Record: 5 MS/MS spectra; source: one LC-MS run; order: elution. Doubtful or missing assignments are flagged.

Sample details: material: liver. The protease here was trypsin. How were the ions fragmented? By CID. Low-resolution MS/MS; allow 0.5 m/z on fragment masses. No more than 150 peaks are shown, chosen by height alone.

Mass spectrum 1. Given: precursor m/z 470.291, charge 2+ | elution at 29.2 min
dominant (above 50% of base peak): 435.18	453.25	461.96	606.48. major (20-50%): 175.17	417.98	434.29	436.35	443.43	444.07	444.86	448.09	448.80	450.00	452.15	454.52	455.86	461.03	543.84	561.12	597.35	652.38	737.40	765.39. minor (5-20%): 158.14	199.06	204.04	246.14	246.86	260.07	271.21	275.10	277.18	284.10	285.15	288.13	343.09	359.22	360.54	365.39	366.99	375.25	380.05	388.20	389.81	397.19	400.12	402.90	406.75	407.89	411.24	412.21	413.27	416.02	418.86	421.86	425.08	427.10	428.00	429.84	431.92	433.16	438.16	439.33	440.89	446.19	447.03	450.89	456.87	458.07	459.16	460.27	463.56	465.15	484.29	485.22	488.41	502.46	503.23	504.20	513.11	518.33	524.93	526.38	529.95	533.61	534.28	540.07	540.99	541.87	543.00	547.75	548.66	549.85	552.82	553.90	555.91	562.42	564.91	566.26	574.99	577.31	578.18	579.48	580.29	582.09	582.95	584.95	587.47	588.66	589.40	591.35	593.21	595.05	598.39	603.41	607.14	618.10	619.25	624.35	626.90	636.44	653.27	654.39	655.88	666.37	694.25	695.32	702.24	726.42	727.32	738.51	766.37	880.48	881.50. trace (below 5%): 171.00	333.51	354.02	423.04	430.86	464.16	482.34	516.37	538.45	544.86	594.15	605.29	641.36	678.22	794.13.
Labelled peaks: 175.17 y1 +R, 288.13 y2 +L, 484.29 y4 +PV, 597.35 y5 +L, 726.42 y6 +E, 343.09 b2 +[+57.0215]-RE, 652.38 b5 +LPV, 765.39 b6 +L, 438.16 b3-H2O, 461.03 precursor-H2O(2+), 598.39 y5 M+1, 653.27 b5 M+1, 727.32 y6 M+1, 766.37 b6 M+1
Ranked matches:
- [+57.0215]-RELPVLR - 45%
- RE[+57.0215]LPVLR - 5%

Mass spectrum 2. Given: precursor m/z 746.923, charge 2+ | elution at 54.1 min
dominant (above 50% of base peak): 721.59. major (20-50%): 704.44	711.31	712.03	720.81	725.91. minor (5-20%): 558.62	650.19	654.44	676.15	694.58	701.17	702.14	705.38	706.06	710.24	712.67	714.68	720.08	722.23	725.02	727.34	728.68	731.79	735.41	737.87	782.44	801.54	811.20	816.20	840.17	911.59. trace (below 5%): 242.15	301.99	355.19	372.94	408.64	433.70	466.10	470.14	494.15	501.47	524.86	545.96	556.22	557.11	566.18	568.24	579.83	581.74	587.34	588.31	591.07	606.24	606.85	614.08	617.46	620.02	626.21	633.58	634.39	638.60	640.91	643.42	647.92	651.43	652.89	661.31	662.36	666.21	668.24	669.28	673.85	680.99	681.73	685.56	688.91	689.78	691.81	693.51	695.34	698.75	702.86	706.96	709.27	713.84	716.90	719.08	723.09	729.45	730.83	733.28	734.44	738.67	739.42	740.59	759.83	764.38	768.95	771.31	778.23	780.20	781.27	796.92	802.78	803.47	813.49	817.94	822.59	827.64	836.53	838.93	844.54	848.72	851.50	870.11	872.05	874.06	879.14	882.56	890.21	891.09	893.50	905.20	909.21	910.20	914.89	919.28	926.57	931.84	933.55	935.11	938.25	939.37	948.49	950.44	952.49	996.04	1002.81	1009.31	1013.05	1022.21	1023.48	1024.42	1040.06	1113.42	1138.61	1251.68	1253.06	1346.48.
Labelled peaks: 668.24 y5, 1138.61 y9, 1251.68 y10 +L, 242.15 b2 +[+57.0215]-LA, 470.14 b4 +LD, 926.57 b8, 893.50 y7-NH3, 669.28 y5 M+1
Ranked matches:
- [+57.0215]-LALDIEITTYRK - 35%

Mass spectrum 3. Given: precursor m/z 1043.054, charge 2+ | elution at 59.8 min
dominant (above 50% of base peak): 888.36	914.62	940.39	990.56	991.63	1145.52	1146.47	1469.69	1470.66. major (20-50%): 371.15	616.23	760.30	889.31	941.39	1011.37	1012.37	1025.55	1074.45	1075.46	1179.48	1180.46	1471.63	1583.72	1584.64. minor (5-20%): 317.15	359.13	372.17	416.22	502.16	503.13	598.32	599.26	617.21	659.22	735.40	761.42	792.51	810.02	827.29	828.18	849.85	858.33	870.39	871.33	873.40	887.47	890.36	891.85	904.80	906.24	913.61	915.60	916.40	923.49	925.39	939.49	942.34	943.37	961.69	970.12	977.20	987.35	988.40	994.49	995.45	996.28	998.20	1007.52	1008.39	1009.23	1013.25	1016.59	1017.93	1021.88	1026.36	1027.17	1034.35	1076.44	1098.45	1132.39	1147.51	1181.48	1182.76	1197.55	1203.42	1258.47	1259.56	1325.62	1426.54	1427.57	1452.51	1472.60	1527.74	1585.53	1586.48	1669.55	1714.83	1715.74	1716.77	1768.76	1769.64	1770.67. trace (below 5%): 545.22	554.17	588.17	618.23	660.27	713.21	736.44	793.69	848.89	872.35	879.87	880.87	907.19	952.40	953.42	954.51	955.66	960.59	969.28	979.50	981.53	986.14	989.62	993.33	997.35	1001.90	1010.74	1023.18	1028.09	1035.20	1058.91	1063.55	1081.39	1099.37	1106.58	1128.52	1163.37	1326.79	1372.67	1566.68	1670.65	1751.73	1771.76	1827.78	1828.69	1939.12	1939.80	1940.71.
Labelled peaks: 317.15 y3 +GLK, 416.22 y4 +V, 545.22 y5 +E, 659.22 y6 +N, 760.30 y7 +T, 888.36 y8 +Q, 987.35 y9 +V, 1074.45 y10 +S, 1145.52 y11 +A, 1372.67 y13 +NI, 1469.69 y14 +P, 1583.72 y15 +N, 1714.83 y16 +M, 858.33 y16(2+), 1827.78 y17 +L, 914.62 y17(2+), 371.15 b3 +[+57.0215]-TVL, 502.16 b4 +M, 616.23 b5 +N, 713.21 b6 +P, 827.29 b7 +N, 940.39 b8 +I, 1011.37 b9 +A, 1098.45 b10 +S, 1197.55 b11 +V, 1325.62 b12 +Q, 1426.54 b13 +T, 1768.76 b16 +NEV, 870.39 y8-H2O, 871.33 y8-NH3, 1128.52 y11-NH3, 1566.68 y15-NH3, 598.32 b5-H2O, 599.26 b5-NH3, 923.49 b8-NH3, 993.33 b9-H2O, 994.49 b9-NH3, 1081.39 b10-NH3, 1179.48 b11-H2O, 1751.73 b16-NH3, 588.17 a5, 503.13 b4 M+1, 617.21 b5 M+1, 660.27 y6 M+1, 872.35 y8-NH3 M+1, 889.31 y8 M+1, 941.39 b8 M+1, 988.40 y9 M+1, 995.45 b9-NH3 M+1, 1099.37 b10 M+1, 1146.47 y11 M+1, 1326.79 b12 M+1, 1470.66 y14 M+1, 1584.64 y15 M+1, 1769.64 b16 M+1, 1828.69 y17 M+1
Ranked matches:
- [+57.0215]-TVLMNPNIASVQTNEVGLK - 70%

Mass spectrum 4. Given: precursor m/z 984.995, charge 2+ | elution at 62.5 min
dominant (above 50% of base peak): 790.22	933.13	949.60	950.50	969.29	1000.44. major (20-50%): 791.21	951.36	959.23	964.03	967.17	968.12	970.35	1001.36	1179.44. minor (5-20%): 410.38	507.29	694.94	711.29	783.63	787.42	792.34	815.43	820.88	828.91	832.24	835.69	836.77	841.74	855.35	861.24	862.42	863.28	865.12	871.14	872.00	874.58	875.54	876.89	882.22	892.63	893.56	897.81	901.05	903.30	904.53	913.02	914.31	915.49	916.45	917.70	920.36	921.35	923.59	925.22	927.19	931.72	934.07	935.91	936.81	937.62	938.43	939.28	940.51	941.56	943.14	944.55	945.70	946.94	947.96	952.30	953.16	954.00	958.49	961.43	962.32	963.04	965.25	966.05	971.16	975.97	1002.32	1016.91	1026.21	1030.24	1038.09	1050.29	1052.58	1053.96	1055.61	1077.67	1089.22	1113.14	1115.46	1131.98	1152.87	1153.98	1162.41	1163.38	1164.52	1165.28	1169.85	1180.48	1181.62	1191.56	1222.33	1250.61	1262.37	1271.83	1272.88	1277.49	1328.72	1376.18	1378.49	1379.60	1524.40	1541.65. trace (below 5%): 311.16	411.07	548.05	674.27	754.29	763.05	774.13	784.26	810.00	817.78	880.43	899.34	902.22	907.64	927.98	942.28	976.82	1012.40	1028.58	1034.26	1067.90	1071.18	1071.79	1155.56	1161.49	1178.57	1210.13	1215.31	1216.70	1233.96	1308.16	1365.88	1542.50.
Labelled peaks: 790.22 y7, 903.30 y8 +L, 1000.44 y9 +P, 1163.38 y10 +Y, 1277.49 y11 +N, 1378.49 y12 +T, 1541.65 y13 +Y, 969.29 b8, 1179.44 b10 +PL, 674.27 b6-H2O, 1161.49 b10-H2O, 1162.41 b10-NH3, 975.97 precursor-H2O(2+), 791.21 y7 M+1, 970.35 b8 M+1, 1001.36 y9 M+1, 1164.52 y10 M+1, 1180.48 b10 M+1, 1379.60 y12 M+1, 1542.50 y13 M+1
Ranked matches:
- [+57.0215]-AVTVYTNYPLPGEAFNR - 65%

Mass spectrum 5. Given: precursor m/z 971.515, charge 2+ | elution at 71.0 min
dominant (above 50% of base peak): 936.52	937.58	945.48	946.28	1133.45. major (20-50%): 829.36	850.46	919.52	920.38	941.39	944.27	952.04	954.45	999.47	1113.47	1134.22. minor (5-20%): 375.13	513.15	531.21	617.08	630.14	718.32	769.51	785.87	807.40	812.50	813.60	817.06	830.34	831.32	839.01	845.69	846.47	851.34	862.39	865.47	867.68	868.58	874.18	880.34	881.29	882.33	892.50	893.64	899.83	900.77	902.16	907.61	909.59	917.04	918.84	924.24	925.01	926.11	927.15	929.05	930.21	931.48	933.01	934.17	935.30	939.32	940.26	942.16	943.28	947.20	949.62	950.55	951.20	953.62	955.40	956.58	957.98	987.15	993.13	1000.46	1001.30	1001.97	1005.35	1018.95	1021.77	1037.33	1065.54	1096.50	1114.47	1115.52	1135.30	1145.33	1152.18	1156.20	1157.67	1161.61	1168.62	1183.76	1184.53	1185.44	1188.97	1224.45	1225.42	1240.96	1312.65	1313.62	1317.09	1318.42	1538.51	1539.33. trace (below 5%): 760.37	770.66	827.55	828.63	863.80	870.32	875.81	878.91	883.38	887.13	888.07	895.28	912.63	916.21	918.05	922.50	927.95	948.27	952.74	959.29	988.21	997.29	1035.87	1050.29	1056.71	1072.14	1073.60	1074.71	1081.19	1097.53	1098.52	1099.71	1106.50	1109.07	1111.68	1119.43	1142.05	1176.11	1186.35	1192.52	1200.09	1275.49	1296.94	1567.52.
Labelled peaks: 375.13 y3 +SLR, 718.32 y6 +TEL, 999.47 y9 +PAL, 1113.47 y10 +N, 1184.53 y11 +A, 1312.65 y12 +Q, 531.21 b5, 630.14 b6 +V, 829.36 b8 +QA, 1224.45 b12, 1096.50 y10-NH3, 513.15 b5-H2O, 830.34 b8 M+1, 1000.46 y9 M+1, 1097.53 y10-NH3 M+1, 1114.47 y10 M+1, 1313.62 y12 M+1
Ranked matches:
- [+57.0215]-DISSAVQANPALTELSLR - 35%